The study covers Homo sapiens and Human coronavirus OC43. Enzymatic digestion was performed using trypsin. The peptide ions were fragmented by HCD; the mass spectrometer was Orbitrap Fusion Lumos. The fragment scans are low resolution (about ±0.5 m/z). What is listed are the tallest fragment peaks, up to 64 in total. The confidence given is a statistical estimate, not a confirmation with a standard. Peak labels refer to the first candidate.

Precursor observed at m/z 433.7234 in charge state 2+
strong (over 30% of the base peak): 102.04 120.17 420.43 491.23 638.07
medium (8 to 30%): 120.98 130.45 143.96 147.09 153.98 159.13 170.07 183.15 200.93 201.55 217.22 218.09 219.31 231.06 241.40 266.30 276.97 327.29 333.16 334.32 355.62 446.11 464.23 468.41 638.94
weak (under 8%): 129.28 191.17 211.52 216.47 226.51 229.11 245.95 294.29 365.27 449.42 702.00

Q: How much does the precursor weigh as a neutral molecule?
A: With 1.00728 as the proton mass, (m/z − 1.00728) × 2 = 865.432 Da.

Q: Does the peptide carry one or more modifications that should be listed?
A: No.

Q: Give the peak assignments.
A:
mz,ion
102.04,a1
120.17,imm. F
147.09,y1
159.13,imm. W
229.11,b2
333.16,y2
491.23,y4

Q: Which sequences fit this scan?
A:
#1 EVFASWK, highly likely, 95%

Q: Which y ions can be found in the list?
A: y1, y2 and y4.

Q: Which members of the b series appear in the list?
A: b2.

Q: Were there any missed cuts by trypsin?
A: Missed sites: 0.